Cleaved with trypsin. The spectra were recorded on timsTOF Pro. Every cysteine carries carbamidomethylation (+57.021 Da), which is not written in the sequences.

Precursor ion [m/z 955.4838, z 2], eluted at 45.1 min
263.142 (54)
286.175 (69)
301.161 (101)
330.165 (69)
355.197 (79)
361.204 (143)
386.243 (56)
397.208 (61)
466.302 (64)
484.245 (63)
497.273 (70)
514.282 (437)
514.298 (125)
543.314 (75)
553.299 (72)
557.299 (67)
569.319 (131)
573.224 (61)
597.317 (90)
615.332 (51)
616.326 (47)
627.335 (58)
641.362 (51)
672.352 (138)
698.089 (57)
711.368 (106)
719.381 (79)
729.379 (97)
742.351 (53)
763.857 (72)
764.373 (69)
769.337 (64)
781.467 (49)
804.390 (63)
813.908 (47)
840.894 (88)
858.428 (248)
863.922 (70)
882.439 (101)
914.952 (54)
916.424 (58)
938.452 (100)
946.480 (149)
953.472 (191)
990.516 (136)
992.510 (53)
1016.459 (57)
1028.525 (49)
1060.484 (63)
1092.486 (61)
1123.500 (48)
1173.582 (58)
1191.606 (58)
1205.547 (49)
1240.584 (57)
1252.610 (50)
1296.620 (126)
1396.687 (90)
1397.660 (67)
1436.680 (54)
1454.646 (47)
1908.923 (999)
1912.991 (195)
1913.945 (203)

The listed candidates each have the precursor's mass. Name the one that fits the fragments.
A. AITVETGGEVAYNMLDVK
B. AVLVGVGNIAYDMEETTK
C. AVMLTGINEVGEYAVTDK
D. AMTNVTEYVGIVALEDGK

A, peptide AITVETGGEVAYNMLDVK. Matched b and y ions by option: 14 for A, 0 for B, 1 for C and 0 for D.

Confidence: high
Ion assignments: 286.175 is b3 | 330.165 is int(TVE) | 361.204 is y3 | 514.282 is b5 | 597.317 is b6-18 | 615.332 is b6 | 672.352 is b7 | 711.368 is b8-18 | 719.381 is y6 | 729.379 is b8 | 804.390 is y15-17^2 | 858.428 is b9 | 882.439 is y7 | 946.480 is precursor-18^2 | 953.472 is y8 | 1028.525 is b11 | 1173.582 is b12-18 | 1191.606 is b12 | 1396.687 is y13 | 1436.680 is b14